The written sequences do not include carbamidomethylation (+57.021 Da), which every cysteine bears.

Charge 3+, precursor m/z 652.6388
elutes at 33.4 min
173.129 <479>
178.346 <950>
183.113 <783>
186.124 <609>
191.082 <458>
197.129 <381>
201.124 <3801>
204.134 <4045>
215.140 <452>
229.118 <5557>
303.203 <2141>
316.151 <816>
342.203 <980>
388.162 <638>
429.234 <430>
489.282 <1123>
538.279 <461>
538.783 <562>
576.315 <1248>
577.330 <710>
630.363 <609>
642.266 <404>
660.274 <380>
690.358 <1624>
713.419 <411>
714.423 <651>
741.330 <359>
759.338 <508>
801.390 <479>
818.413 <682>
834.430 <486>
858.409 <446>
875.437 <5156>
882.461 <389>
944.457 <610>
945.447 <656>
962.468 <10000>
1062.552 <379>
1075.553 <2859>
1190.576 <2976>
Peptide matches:
#1 IHTPSFACCSEVYTVGK	55%
#2 another sequence or form	45%
Neutral mass: 1954.895 Da
Peaks accounted for:
ion	m/z
y2-H2O	186.124
y2	204.134
y3	303.203
y8	882.461
Further peaks fit a co-eluting peptide: IDISGQNSWVGK, charge 2, m/z 652.34; its peaks: b2 229.118, b3 342.203, b4 429.234, y4 489.282, y5 576.315, y6 690.358, y7 818.413, y8 875.437, y9 962.468, y10 1075.553, y11 1190.576

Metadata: Species of origin: Arabidopsis thaliana. The enzyme used for digestion was trypsin. The peptide ions were fragmented by HCD; the mass spectrometer was Orbitrap Fusion Lumos.